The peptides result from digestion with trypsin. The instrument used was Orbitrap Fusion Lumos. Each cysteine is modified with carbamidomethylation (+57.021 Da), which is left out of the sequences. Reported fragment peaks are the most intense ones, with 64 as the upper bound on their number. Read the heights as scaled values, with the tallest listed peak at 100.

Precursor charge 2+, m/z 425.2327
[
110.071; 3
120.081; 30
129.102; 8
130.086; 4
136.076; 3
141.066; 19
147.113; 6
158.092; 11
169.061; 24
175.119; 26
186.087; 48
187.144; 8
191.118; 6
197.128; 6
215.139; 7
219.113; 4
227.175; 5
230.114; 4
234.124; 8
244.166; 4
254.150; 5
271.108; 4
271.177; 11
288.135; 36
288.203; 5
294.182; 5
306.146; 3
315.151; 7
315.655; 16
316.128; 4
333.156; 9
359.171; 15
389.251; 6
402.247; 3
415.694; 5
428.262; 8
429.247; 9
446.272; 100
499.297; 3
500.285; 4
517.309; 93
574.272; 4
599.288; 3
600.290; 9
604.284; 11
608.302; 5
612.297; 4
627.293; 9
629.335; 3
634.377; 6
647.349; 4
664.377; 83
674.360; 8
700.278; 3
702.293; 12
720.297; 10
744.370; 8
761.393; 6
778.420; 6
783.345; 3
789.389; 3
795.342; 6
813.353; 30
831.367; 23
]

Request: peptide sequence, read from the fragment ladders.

The precursor sits at m/z 425.2327 with charge 2+, so the neutral mass is 848.451 Da.

Start at 19.018 (water plus a proton) and follow the y series from the C-terminus:
y1 175.119: +156.101 = R
y2 288.203: +113.084 = L/I
y3 389.251: +101.048 = T
y4 446.272: +57.021 = G
y5 517.309: +71.037 = A
y6 664.377: +147.068 = F
y7 778.420: +114.043 = N
Subtract the last y ion from the whole peptide (MH+): 71.04 = A

b ions: N-terminus first, starting mass one proton (1.007):
b2 186.087: +185.080 = a gap that fits A + N, or G + Q (order open)
b3 333.156: +147.069 = F

The matched peptide reads ANFAGTIR and has a calculated mass of 848.450 Da. Caveat: nothing in these steps tells L from I.

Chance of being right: 99%
Assigned peaks: {"446.27": "y4", "517.31": "y5", "664.38": "y6", "186.09": "b2", "120.08": "Imm-F", "175.12": "y1", "169.06": "b2-NH3", "271.18": "y2-NH3", "158.09": "a2", "333.16": "b3", "429.25": "y4-NH3", "428.26": "y4-H2O", "187.14": "int. TI-CO", "215.14": "int. TI", "197.13": "int. TI-H2O", "191.12": "int. FA-CO", "778.42": "y7", "389.25": "y3", "761.39": "y7-NH3", "288.20": "y2", "219.11": "int. FA", "500.29": "y5-NH3", "316.13": "b3-NH3", "647.35": "y6-NH3", "230.11": "int. AGT", "499.30": "y5-H2O"}